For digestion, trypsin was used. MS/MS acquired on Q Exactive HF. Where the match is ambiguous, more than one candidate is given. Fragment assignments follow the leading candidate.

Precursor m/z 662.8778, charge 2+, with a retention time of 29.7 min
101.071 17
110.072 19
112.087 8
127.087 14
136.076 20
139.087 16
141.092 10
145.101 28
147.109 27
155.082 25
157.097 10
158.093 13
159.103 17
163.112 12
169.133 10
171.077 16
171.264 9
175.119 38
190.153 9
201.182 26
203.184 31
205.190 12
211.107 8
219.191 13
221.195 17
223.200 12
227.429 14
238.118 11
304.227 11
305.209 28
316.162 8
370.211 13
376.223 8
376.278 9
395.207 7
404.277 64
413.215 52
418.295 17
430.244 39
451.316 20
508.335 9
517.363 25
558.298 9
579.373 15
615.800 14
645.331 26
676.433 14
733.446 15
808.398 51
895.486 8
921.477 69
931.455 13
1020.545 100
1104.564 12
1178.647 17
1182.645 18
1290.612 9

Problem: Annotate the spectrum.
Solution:
y(1) +R	175.119
y(4) +PSA	430.244
y(5) +Q	558.298
y(6) +S	645.331
y(7) +Y	808.398
y(8) +I	921.477
b(1) +(itraq8)-V	404.277
b(2) +I	517.363
y(1)-NH3	158.093
y(3)-NH3	316.162
y(4)-NH3	413.215
immonium Q	101.071
immonium R-NH3	112.087
immonium Y	136.076

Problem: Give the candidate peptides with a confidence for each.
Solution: (itraq8)-VIYSQPSAR (secure, 99%)

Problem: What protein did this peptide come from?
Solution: Junctional adhesion molecule A (F11R, A0A452FHD7), residues 277 to 285.

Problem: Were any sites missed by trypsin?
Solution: There are none.